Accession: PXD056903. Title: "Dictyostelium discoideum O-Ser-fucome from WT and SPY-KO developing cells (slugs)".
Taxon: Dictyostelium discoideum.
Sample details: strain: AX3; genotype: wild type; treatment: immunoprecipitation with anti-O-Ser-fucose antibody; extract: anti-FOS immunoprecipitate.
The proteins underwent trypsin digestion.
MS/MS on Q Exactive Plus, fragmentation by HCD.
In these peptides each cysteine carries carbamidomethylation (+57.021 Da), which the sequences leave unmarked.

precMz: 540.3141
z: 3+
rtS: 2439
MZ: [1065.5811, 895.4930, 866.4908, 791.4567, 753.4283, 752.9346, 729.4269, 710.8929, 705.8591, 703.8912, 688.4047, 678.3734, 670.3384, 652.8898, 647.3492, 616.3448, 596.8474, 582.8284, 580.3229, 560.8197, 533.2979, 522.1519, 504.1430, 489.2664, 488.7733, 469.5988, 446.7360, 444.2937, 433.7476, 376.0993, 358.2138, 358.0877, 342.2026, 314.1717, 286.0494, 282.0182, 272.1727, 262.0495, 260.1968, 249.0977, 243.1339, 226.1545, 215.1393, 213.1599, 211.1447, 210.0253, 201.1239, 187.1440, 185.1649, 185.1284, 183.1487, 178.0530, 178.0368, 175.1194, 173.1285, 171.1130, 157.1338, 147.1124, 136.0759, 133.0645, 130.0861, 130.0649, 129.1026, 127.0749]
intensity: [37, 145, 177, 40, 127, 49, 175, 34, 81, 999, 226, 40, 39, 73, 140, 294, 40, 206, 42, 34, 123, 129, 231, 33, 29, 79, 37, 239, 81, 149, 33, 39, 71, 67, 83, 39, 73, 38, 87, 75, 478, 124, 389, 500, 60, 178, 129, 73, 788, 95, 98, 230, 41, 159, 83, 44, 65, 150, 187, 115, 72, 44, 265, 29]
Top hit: LVLEVAQHLGDGIVR
Confidence: confident, 99%
Lower-ranked matches: n/a
Molecular formula: C72H123N21O21; Cleavages seen: 10 of 14; From protein: ATP synthase F(1) complex catalytic subunit beta, mitochondrial (atp5f1b, Q55CS9); Precursor neutral mass: 1617.920 Da
Fragment matches: 171.1130 internal VA | 175.1194 y1+ | 185.1649 a2+ | 213.1599 b2+ | 215.1393 internal LE-CO | 243.1339 internal LE | 342.2026 internal VLE | 433.7476 y8++ | 444.2937 y4+ | 469.5988 y13+++ | 488.7733 y9-H2O++ | 489.2664 y9-NH3++ | 533.2979 y10++ | 582.8284 y11++ | 616.3448 y6+ | 647.3492 y12++ | 703.8912 y13++ | 729.4269 y7+ | 753.4283 y14++ | 866.4908 y8+ | 1065.5811 y10+